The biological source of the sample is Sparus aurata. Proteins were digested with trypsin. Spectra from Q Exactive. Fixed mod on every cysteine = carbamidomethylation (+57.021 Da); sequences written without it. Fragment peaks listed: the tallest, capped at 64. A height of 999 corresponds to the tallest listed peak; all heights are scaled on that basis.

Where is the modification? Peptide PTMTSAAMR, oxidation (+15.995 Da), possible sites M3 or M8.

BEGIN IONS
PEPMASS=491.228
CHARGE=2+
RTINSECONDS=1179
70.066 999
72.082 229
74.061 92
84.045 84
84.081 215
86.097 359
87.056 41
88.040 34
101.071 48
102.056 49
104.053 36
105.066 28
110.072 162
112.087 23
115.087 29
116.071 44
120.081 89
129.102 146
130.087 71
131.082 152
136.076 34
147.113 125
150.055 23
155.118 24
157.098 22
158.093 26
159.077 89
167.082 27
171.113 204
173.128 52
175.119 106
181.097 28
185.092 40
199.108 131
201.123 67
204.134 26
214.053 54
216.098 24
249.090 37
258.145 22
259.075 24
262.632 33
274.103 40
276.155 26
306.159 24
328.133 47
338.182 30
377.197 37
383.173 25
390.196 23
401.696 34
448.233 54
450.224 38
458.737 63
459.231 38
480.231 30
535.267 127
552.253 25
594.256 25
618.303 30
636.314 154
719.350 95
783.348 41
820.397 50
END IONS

The peptide is PTM[Oxidation]TSAAMR, with the modification on M3. Looking at y4 at 448.233, y5 at 535.267 and y6 at 636.314, the match is with M3, not with M8.

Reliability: 0.99
Fragment ions: 175.119 [y1]; 306.159 [y2]; 377.197 [y3]; 448.233 [y4]; 535.267 [y5]; 636.314 [y6]; 783.348 [y7]; 199.108 [b2]; 158.093 [y1-NH3]; 618.303 [y6-H2O]; 719.350 [y7-CH4SO]; 383.173 [y7-H2O^2]; 820.397 [y8-CH4SO]; 181.097 [b2-H2O]; 328.133 [b3-H2O]; 171.113 [a2]; 459.231 [precursor-CH4SO^2]; 70.066 [Imm-P]; 74.061 [Imm-T]; 104.053 [Imm-M]; 112.087 [Imm-R-NH3]